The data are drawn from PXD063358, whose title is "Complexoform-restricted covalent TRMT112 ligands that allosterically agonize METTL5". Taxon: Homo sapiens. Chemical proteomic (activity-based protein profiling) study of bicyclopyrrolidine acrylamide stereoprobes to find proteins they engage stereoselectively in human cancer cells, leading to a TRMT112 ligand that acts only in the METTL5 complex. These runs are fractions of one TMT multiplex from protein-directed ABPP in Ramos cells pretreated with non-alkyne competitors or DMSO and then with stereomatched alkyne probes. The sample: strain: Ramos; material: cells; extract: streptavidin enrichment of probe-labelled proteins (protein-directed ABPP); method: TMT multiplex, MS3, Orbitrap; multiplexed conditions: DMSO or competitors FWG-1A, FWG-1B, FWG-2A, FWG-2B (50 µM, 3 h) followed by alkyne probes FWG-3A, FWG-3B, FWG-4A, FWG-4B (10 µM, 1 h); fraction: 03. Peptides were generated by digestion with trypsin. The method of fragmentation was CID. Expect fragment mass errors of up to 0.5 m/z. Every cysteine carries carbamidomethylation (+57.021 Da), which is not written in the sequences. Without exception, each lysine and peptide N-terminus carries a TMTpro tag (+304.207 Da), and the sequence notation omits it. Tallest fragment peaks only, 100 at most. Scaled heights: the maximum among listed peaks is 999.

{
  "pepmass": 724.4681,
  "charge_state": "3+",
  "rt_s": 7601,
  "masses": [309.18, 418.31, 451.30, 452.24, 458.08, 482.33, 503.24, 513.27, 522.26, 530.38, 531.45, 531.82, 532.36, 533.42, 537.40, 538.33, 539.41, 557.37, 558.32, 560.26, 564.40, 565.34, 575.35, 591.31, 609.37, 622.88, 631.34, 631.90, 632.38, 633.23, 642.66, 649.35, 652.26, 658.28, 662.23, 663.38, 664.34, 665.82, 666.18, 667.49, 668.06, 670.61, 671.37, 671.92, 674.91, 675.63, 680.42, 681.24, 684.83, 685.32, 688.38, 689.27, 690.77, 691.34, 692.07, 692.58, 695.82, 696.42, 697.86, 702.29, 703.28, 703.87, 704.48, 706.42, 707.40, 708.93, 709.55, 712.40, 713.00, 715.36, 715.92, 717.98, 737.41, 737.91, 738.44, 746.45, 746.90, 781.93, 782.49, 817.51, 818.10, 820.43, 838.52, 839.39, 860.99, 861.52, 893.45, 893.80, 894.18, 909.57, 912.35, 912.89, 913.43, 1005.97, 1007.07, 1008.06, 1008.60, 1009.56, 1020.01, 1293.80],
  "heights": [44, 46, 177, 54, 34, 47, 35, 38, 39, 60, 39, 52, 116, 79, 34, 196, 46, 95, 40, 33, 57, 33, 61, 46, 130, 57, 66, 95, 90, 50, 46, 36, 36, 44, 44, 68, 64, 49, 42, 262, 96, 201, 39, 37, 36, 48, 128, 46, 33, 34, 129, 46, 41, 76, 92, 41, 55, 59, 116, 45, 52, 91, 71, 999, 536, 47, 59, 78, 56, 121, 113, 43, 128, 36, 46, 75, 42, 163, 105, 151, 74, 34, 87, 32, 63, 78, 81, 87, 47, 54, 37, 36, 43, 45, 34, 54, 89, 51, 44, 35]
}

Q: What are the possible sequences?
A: KILVSLATGAASK
Match confidence: very high, 99%

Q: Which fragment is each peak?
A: y1 451.30 | y1 M+1 452.24 | b4++ 532.36 | y2 538.33 | y2 M+1 539.41 | y3-H2O 591.31 | y3 609.37 | b6++ 631.90 | y4-NH3 663.38 | b7++ 667.49 | y4 680.42 | y4 M+1 681.24 | y5 737.41 | b9++ 746.45 | b10++ 781.93 | b11++ 817.51 | y6 838.52 | y6 M+1 839.39 | b12++ 860.99 | y7 909.57